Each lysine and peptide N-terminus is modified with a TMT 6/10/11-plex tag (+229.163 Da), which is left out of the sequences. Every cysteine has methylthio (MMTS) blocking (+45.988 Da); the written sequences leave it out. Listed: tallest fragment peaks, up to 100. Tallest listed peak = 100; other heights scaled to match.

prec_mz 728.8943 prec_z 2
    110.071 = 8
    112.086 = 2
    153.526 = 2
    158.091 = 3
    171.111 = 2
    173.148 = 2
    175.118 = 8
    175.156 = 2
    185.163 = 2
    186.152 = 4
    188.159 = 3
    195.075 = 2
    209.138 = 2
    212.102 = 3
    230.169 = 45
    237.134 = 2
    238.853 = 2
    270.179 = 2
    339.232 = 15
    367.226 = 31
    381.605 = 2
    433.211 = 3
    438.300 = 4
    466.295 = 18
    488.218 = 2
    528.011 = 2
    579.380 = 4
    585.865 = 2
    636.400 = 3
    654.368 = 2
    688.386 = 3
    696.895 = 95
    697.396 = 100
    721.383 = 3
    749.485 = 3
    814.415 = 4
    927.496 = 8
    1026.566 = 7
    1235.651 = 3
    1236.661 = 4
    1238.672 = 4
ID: HVIGLQM[Oxidation]GSNR 0.99
Error: -5.4 ppm
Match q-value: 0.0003
Observed mass: 1455.774 Da
Residues whose order the peaks leave open: Q6-M7, G8-N10
Interpreted peaks:
prec-CH4SO++ iso1 697.396
prec-CH4SO++ 696.895
intact tag 230.169
b1 367.226
b2 466.295
a1 339.232
y1 175.118
y9-CH4SO 927.496
imm H 110.071
y10-CH4SO 1026.566
y8-CH4SO 814.415
a2 438.300
b3 579.380
b5 749.485
y4 433.211
b4 636.400
y1-NH3 158.091
imm R-NH3 112.086
int(VIG) 270.179

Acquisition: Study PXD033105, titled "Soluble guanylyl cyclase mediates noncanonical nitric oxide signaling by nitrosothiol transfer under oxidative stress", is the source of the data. Species listed for the study: Mus musculus and Rattus norvegicus. Peptides were produced with trypsin as the protease. Instrument: Q Exactive HF.